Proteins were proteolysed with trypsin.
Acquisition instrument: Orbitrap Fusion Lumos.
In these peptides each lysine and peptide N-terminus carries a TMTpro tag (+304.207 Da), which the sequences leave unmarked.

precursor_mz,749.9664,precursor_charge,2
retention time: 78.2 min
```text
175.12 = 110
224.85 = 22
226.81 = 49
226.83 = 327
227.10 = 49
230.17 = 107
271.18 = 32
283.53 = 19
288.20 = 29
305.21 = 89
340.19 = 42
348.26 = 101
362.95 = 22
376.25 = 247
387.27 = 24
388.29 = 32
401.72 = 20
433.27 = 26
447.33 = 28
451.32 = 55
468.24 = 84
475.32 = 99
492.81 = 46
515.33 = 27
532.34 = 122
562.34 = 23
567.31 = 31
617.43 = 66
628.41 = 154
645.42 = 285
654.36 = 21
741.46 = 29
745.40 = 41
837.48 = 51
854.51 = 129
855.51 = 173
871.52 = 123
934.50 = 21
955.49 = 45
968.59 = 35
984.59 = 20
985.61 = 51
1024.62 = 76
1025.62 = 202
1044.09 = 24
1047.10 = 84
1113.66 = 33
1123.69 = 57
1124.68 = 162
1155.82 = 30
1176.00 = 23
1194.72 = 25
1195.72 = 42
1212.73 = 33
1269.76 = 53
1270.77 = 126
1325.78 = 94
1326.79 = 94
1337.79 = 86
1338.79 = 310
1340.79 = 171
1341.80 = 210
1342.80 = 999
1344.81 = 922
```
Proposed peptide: AVGLPEIQVIR (prob. 99%)
Formula: C62[13C]7H120N16[15N]2O18 | Calculated monoisotopic mass: 1497.9204 Da | Error: -1.4 ppm | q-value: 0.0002 | Measured neutral mass: 1497.918 Da | Order taken from the database: P5-E6
Peak labels: 175.12: y1, 271.18: y2-NH3, 288.20: y2, 305.21: whole tag, 340.19: LPE internal, 348.26: a1, 376.25: b1, 387.27: y3, 447.33: a2, 468.24: PEIQ internal, 475.32: b2, 515.33: y4, 532.34: b3, 562.34: y10²⁺, 567.31: PEIQV internal, 617.43: a4, 628.41: y5, 645.42: b4, 741.46: prec-NH3²⁺, 837.48: y7-NH3, 854.51: y7, 871.52: b6, 984.59: b7, 1024.62: y9, 1123.69: y10